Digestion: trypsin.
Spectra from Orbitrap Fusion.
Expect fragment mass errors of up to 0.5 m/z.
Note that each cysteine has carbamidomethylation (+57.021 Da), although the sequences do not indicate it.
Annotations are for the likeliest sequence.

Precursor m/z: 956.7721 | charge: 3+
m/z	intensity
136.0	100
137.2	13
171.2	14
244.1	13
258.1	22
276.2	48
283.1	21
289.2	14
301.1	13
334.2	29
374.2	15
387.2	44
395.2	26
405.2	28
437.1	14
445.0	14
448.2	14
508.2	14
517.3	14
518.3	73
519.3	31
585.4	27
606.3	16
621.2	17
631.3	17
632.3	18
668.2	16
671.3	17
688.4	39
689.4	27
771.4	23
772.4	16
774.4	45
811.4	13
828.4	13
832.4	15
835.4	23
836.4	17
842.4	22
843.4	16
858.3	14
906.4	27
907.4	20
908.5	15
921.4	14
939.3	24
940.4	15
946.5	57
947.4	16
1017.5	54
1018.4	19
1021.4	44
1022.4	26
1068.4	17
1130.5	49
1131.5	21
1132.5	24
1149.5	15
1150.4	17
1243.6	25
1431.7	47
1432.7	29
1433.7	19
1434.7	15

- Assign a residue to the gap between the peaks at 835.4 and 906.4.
  Gap: 71.0 | Match: alanine (A) | Residue mass: 71.0

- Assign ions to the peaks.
  276.2 -> y2, 405.2 -> y3, 518.3 -> y4, 631.3 -> y5, 688.4 -> y6, 835.4 -> y7, 906.4 -> y8, 1021.4 -> y9, 1149.5 -> y10, 171.2 -> b2, 334.2 -> b3, 811.4 -> b8, 939.3 -> b9, 1017.5 -> b19^2, 258.1 -> y2-H2O, 1132.5 -> y10-NH3, 621.2 -> b6-H2O, 921.4 -> b9-H2O, 136.0 -> immonium Y, 519.3 -> y4 isotope, 907.4 -> y8 isotope, 940.4 -> b9 isotope, 1022.4 -> y9 isotope

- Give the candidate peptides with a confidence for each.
  VAYFGTGDQIGYADNFQDAM(ox)GILEEK
Certainty: high

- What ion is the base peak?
  The peak at m/z 136.0 is the ion immonium Y, which here means the immonium ion of tyrosine.

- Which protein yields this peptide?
  Flavodoxin (fld, O52659), residues 85 to 110.

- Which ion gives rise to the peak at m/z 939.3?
  For m/z 939.3, the assignment is b9: the first 9 residues (VAYFGTGDQ), charge 1+.